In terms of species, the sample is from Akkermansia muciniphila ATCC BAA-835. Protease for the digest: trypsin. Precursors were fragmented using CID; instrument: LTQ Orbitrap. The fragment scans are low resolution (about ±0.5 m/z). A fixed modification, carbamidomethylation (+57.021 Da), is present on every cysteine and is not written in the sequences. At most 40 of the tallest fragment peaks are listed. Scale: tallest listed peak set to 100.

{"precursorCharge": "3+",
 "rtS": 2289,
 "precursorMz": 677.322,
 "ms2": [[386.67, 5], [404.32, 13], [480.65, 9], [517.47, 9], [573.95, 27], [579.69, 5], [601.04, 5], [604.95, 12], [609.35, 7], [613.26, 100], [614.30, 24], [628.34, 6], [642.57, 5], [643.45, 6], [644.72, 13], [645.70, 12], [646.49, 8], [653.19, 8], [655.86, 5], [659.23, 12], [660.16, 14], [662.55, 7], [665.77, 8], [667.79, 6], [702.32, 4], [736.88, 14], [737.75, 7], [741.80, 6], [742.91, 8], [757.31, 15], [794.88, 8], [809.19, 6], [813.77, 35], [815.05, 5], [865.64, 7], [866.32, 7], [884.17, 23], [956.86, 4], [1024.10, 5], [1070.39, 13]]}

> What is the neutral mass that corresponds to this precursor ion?
Subtract 1.00728 from the m/z and multiply the result by 3: 2028.944 Da.

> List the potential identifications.
EAVEELAAAGEWQELNDR 0.99

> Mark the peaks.
404.32: y3 | 517.47: y4 | 573.95: y9++ | 609.35: y10++ | 644.72: y11++ | 736.88: y13++ | 1070.39: b11 | 628.34: y5-H2O | 757.31: b14++ or y6-NH3 | 813.77: b15++ or b8